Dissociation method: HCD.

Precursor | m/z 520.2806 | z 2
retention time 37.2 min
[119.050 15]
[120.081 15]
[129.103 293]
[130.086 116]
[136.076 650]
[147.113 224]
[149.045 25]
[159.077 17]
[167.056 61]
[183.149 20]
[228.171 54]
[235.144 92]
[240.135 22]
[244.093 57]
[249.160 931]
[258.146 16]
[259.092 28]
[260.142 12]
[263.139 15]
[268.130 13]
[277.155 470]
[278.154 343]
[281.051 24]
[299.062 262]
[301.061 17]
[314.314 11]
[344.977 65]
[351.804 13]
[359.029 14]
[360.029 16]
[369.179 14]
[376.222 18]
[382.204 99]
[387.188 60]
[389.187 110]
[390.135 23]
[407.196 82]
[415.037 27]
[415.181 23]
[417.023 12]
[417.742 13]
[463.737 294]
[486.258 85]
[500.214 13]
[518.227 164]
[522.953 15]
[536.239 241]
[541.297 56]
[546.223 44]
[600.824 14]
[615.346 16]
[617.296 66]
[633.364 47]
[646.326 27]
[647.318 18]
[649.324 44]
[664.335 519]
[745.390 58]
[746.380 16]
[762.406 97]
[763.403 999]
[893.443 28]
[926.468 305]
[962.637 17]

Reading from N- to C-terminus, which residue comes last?
Lysine [K].

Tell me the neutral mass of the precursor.
The calculation (m/z − 1.00728) × 2 returns 1038.547 Da.

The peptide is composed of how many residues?
8 residues in total.

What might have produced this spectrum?
LYVKEEMK, probability 99%

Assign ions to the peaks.
ion	m/z
y1-H2O	129.10
y1-NH3	130.09
imm(Y)	136.08
y1	147.11
VK internal	228.17
YV-CO internal	235.14
KE-H2O internal	240.14
a2	249.16
KE internal	258.15
EE internal	259.09
y2-H2O	260.14
YV internal	263.14
b2	277.16
y2	278.15
KEE-H2O internal	369.18
b3	376.22
y6^2	382.20
KEE internal	387.19
y3-H2O	389.19
EEM internal	390.14
y3	407.20
y7^2	463.74
VKEE internal	486.26
y4-H2O	518.23
y4	536.24
b5-H2O	615.35
b5	633.36
y5-H2O	646.33
y5	664.34
y6-NH3	746.38
b6	762.41
y6	763.40
b7	893.44
y7	926.47